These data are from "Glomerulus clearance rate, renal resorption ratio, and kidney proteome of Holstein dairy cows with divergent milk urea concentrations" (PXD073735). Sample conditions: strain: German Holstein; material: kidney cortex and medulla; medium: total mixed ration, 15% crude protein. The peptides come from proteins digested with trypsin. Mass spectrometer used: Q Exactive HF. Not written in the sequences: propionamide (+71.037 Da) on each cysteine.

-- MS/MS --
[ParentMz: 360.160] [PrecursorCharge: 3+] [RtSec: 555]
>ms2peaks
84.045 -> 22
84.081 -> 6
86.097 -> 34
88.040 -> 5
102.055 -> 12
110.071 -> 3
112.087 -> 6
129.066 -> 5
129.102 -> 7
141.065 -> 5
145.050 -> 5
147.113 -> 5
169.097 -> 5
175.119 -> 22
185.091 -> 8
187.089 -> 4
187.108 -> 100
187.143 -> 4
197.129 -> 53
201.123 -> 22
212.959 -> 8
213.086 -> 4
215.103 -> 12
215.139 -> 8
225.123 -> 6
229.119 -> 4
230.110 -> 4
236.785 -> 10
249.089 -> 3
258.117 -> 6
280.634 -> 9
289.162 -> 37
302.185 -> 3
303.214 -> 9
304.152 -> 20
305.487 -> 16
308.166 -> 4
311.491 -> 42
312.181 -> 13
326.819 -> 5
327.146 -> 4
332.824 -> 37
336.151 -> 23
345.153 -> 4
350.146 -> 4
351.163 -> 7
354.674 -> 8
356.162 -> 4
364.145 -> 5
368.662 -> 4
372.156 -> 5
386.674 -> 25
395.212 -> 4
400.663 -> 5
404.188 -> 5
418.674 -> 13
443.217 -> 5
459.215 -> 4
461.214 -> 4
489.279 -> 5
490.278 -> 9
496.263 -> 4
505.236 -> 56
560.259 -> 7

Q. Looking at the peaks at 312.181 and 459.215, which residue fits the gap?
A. The observed gap, 147.034, agrees with the residue mass of methionine (M) with oxidation, 147.035.

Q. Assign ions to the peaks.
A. 84.045 -> Imm-E-H2O, 86.097 -> Imm-L/I, 102.055 -> a1, 110.071 -> Imm-H, 112.087 -> Imm-R-NH3, 175.119 -> y1, 215.139 -> a2, 225.123 -> b2-H2O, 230.110 -> y3++, 280.634 -> y4++, 312.181 -> y2, 336.151 -> y5-H2O++, 345.153 -> y5++, 372.156 -> b3-H2O, 386.674 -> y6-CH4SO++, 395.212 -> y3-CH4SO, 418.674 -> y6++, 459.215 -> y3, 496.263 -> y4-CH4SO, 560.259 -> y4

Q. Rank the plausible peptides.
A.
1. ELM[+15.9949]ETM[+15.9949]HR (confidence 0.99)

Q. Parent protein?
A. Vacuolar protein sorting-associated protein 28 homolog (VPS28, Q3T178), residues 159 to 166.

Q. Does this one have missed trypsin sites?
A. Missed sites: 0.

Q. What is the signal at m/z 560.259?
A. m/z 560.259: y4, the last 4 residues (TMHR), charge 1+.

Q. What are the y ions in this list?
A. y1, y2, y3, y4, y5 and y6.